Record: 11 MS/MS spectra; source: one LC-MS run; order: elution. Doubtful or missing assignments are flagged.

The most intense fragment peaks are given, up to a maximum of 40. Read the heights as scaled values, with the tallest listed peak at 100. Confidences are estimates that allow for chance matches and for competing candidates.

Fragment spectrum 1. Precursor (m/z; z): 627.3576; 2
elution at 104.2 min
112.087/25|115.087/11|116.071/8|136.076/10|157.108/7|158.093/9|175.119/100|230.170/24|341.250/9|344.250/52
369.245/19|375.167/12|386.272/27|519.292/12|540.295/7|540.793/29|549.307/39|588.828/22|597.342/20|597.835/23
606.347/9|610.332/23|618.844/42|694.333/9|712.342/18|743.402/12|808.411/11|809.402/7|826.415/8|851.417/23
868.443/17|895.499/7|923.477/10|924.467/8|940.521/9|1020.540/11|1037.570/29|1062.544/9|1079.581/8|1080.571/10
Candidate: (+229.16)-RPYNYRR
Confidence: moderate, 65%
Neutral mass: 1252.701 Da
Fragment annotation: y1+ (175.119), y6+ (868.443), b1+ (386.272), b5+ (923.477), b6+ (1079.581), b6++ (540.295), y1-H2O+ (157.108), y1-NH3+ (158.093), y6-NH3+ (851.417), b4-NH3+ (743.402), a5+ (895.499), parent-NH3++ (618.844), int(PYN) (375.167), imm. R-NH3 (112.087), imm. Y (136.076), tag ion (230.170)

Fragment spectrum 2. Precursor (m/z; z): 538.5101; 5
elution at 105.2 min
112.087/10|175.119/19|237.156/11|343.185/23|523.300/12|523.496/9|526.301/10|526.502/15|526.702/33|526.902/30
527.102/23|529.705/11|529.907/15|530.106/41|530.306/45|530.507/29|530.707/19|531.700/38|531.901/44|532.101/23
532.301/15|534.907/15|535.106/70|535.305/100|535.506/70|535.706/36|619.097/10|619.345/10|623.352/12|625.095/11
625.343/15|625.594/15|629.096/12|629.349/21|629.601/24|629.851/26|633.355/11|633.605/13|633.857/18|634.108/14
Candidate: (+229.16)-SRPETGRPRPK(+229.16)GPEGERPAR
Confidence: weak, 60%
Neutral mass: 2687.514 Da
Fragment annotation: y1+ (175.119), y6++ (343.185), b2++ (237.156), b9++ (633.857), b9-NH3++ (625.343), parent-H2O^5 (534.907), parent-NH3^5 (535.106), imm. R-NH3 (112.087), parent-NH3^5 isotope (535.305), parent-NH3^5 2nd isotope (535.506), parent-NH3^5 3rd isotope (535.706)

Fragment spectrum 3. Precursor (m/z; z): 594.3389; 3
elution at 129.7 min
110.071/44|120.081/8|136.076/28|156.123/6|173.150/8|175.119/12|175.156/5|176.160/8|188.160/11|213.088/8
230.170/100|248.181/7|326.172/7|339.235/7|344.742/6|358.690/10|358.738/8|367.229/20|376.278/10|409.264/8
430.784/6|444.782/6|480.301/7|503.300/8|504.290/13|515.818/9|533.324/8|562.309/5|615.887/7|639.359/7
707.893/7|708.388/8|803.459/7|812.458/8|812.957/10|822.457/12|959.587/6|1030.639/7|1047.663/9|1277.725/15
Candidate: (+229.16)-HHPDLIFC(+57.02)RK(+229.16)
Confidence: strong, 90%
PTMs: a TMT 6/10/11-plex tag on the N-terminus, carbamidomethylation on C8 and a TMT 6/10/11-plex tag on K10; Elemental formula: C75[13C]8H131N21[15N]2O18S; Calculated monoisotopic mass: 1779.9972 Da; Error: -1.3 ppm; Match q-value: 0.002; Neutral mass: 1779.995 Da
Fragment annotation: y1+ (376.278), y6++ (533.324), y8+ (1277.725), y8++ (639.359), y9++ (707.893), b1+ (367.229), b2+ (504.290), b4++ (358.690), y4-NH3+ (822.457), a1+ (339.235), int(PDL) (326.172), imm. H (110.071), imm. F (120.081), tag ion (230.170), y9++ isotope (708.388)

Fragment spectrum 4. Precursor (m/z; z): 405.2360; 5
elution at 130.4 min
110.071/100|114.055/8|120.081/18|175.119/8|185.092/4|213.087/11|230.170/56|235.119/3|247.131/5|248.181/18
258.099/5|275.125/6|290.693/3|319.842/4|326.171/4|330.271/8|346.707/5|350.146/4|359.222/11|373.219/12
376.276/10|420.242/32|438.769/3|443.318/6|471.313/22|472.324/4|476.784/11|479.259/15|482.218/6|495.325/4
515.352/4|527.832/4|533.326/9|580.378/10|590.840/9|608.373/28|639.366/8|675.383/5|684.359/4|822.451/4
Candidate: (+42.01)-AK(+229.16)HHPDLIFC(+57.02)RK(+229.16)
Confidence: very strong, 99%
PTMs: acetylation on the N-terminus, a TMT 6/10/11-plex tag on K2, carbamidomethylation on C10 and a TMT 6/10/11-plex tag on K12; Elemental formula: C86[13C]8H150N24[15N]2O21S; Calculated monoisotopic mass: 2021.1399 Da; Error: +1.9 ppm; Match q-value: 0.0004; Neutral mass: 2021.144 Da
Fragment annotation: y1+ (376.276), y3++ (346.707), y4++ (420.242), y5++ (476.784), y6++ (533.326), y7++ (590.840), y8++ (639.366), b1+ (114.055), b2+ (471.313), b3+ (608.373), b4++ (373.219), b6++ (479.259), b6+++ (319.842), y2-NH3+ (515.352), y3-NH3+ (675.383), y4-NH3+ (822.451), a2+ (443.318), a3+ (580.378), int(PD-CO) (185.092), int(PD) (213.087), int(HP) (235.119), int(HH-CO) (247.131), int(HH) (275.125), int(PDL) (326.171), int(HPD) (350.146), int(K(+229.16)H) (495.325), imm. H (110.071), imm. F (120.081), tag ion (230.170)

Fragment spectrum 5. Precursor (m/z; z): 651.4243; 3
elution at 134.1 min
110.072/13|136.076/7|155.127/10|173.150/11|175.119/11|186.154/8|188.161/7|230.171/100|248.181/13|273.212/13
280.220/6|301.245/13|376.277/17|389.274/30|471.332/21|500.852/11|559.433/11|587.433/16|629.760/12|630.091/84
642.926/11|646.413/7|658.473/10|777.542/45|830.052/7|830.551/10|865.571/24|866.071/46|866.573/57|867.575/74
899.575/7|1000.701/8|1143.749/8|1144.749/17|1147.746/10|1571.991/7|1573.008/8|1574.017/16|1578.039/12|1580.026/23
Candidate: (+229.16)-K(+229.16)AFM(+15.99)GPLK(+229.16)K(+229.16)
Confidence: very strong, 99%
PTMs: a TMT 6/10/11-plex tag on the N-terminus, a TMT 6/10/11-plex tag on K1, oxidation on M4, a TMT 6/10/11-plex tag on K8 and a TMT 6/10/11-plex tag on K9; Elemental formula: C80[13C]16H162N16[15N]4O19S; Calculated monoisotopic mass: 1951.2464 Da; Error: +2.4 ppm; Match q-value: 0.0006; Neutral mass: 1951.251 Da
Fragment annotation: y1+ (376.277), y5+ (1000.701), y5++ (500.852), y6+ (1147.746), b1+ (587.433), b2+ (658.473), a1+ (559.433), a3+ (777.542), parent-CH4SO+++ (630.091), tag ion (230.171)

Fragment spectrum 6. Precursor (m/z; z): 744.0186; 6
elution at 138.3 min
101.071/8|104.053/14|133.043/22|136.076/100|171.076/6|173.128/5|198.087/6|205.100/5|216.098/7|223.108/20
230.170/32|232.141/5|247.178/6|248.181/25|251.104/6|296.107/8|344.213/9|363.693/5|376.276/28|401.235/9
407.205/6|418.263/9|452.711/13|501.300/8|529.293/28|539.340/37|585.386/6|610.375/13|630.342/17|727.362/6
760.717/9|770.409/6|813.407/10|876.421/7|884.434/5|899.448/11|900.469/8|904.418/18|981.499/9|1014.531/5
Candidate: (+229.16)-NGQTNC(+57.02)YQSYSTMSITDC(+57.02)RETGSSK(+229.16)YPNC(+57.02)AYK(+229.16)
Confidence: strong, 90%
PTMs: a TMT 6/10/11-plex tag on the N-terminus, carbamidomethylation on C6, carbamidomethylation on C18, a TMT 6/10/11-plex tag on K25, carbamidomethylation on C29 and a TMT 6/10/11-plex tag on K32; Elemental formula: C178[13C]12H295N48[15N]3O64S4; Calculated monoisotopic mass: 4458.0593 Da; Error: +1.9 ppm; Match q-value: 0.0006; Neutral mass: 4458.068 Da
Fragment annotation: y1+ (376.276), y2+ (539.340), y3+ (610.375), y4+ (770.409), y6+ (981.499), b1+ (344.213), b2+ (401.235), b3+ (529.293), b4+ (630.342), b6+ (904.418), b5-NH3+ (727.362), a3+ (501.300), a6+ (876.421), int(TN-H2O) (198.087), int(TN) (216.098), int(SY-CO) (223.108), int(SY) (251.104), imm. Q (101.071), imm. M (104.053), imm. C(cam) (133.043), imm. Y (136.076), tag ion (230.170)

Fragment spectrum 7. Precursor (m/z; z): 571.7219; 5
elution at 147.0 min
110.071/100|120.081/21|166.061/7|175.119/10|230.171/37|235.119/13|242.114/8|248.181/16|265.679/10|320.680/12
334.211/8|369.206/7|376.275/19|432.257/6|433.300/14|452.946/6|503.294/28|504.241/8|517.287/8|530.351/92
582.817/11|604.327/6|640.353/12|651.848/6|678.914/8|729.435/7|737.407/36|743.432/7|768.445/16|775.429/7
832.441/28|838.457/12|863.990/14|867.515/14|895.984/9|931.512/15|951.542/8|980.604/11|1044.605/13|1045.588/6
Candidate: (+229.16)-M(+15.99)K(+229.16)RDQPAFTPSGILTPHALGSR
Confidence: strong, 90%
PTMs: a TMT 6/10/11-plex tag on the N-terminus, oxidation on M1 and a TMT 6/10/11-plex tag on K2; Elemental formula: C120[13C]8H210N34[15N]2O35S; Calculated monoisotopic mass: 2853.5689 Da; Error: +1.5 ppm; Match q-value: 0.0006; Neutral mass: 2853.573 Da
Fragment annotation: y1+ (175.119), y4+ (432.257), y5+ (503.294), y6+ (640.353), y6++ (320.680), y7+ (737.407), y7++ (369.206), y8+ (838.457), y9+ (951.542), b9++ (775.429), b9+++ (517.287), b12++ (895.984), int(PH) (235.119), int(PSG) (242.114), imm. H (110.071), imm. F (120.081), tag ion (230.171)

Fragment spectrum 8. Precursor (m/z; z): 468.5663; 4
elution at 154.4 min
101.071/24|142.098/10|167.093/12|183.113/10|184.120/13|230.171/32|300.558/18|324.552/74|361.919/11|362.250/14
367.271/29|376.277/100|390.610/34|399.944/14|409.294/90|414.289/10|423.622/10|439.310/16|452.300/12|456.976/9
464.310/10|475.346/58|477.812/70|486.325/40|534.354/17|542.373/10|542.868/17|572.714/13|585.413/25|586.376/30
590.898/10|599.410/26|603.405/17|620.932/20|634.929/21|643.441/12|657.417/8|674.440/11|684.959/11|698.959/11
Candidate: (+229.16)-K(+229.16)IRDILAQVK(+229.16)
Confidence: very strong, 99%
PTMs: a TMT 6/10/11-plex tag on the N-terminus, a TMT 6/10/11-plex tag on K1 and a TMT 6/10/11-plex tag on K10; Elemental formula: C77[13C]12H158N19[15N]3O20; Calculated monoisotopic mass: 1870.2336 Da; Error: +1.3 ppm; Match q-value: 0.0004; Neutral mass: 1870.236 Da
Fragment annotation: y1+ (376.277), y2+ (475.346), y3+ (603.405), y4+ (674.440), y8++ (586.376), b4++ (486.325), b4+++ (324.552), b5++ (542.868), b5+++ (362.250), b6++ (599.410), b6+++ (399.944), b7++ (634.929), b7+++ (423.622), b8++ (698.959), y4-NH3+ (657.417), b4-NH3++ (477.812), b5-NH3++ (534.354), b6-NH3++ (590.898), parent-NH3++++ (464.310), imm. Q (101.071), tag ion (230.171)

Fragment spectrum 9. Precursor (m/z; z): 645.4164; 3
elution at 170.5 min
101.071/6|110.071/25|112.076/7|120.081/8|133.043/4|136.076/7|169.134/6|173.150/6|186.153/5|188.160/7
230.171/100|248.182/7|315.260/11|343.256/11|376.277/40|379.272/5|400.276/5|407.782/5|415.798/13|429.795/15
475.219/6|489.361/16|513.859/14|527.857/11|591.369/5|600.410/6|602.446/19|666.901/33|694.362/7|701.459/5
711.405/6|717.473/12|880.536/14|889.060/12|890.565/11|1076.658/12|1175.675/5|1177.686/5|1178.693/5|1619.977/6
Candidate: (+229.16)-IGK(+229.16)TPVYDLLK(+229.16)
Confidence: very strong, 99%
PTMs: a TMT 6/10/11-plex tag on the N-terminus, a TMT 6/10/11-plex tag on K3 and a TMT 6/10/11-plex tag on K11; Elemental formula: C83[13C]12H159N16[15N]3O22; Calculated monoisotopic mass: 1933.2221 Da; Error: +2.7 ppm; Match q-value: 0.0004; Neutral mass: 1933.227 Da
Fragment annotation: y1+ (376.277), y2+ (489.361), y3+ (602.446), y4+ (717.473), y5+ (880.536), y7+ (1076.658), b1+ (343.256), b2+ (400.276), b3++ (379.272), b4++ (429.795), b6++ (527.857), b8++ (666.901), a1+ (315.260), int(PVYD) (475.219), imm. Y (136.076), tag ion (230.171)

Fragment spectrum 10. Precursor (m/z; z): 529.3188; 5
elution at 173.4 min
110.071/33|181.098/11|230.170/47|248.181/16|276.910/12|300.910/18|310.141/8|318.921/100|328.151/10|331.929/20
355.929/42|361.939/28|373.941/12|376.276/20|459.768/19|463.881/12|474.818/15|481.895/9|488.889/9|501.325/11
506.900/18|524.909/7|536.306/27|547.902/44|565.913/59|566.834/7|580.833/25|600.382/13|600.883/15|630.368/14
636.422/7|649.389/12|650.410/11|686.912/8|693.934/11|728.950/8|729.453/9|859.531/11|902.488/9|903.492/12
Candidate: (+229.16)-FIK(+229.16)TPPGVSAPTEPLLC(+57.02)K(+229.16)
Confidence: strong, 90%
PTMs: a TMT 6/10/11-plex tag on the N-terminus, a TMT 6/10/11-plex tag on K3, carbamidomethylation on C17 and a TMT 6/10/11-plex tag on K18; Elemental formula: C114[13C]12H207N24[15N]3O31S; Calculated monoisotopic mass: 2641.5486 Da; Error: +3.4 ppm; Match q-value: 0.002; Neutral mass: 2641.558 Da
Fragment annotation: y1+ (376.276), y2+ (536.306), y3+ (649.389), y5+ (859.531), b4++ (474.818), b7++ (600.382), b10++ (728.950), tag ion (230.170), b7++ isotope (600.883), b10++ isotope (729.453)

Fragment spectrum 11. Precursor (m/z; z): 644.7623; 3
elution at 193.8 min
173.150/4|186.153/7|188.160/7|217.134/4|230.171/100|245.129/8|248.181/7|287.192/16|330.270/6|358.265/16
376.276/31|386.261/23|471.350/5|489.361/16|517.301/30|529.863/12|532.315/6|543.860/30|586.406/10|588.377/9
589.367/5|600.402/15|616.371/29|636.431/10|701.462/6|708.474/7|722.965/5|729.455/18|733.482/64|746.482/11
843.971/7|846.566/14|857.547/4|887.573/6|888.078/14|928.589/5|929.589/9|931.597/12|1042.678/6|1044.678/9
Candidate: (+229.16)-GVMVLK(+229.16)LPFLK(+229.16)
Confidence: very strong, 99%
PTMs: a TMT 6/10/11-plex tag on the N-terminus, a TMT 6/10/11-plex tag on K6 and a TMT 6/10/11-plex tag on K11; Elemental formula: C85[13C]12H165N16[15N]3O18S; Calculated monoisotopic mass: 1931.2614 Da; Error: +1.9 ppm; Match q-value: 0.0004; Neutral mass: 1931.265 Da
Fragment annotation: y1+ (376.276), y2+ (489.361), y3+ (636.431), y4+ (733.482), y5+ (846.566), b1+ (287.192), b2+ (386.261), b3+ (517.301), b4+ (616.371), b5+ (729.455), b6++ (543.860), b7++ (600.402), y2-H2O+ (471.350), a2+ (358.265), a4+ (588.377), a5+ (701.462), int(PF-CO) (217.134), int(PF) (245.129), tag ion (230.171)

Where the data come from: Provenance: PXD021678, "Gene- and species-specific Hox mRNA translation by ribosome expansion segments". Sample from Mus musculus. Digested with trypsin. Measured on LTQ Orbitrap Elite (HCD).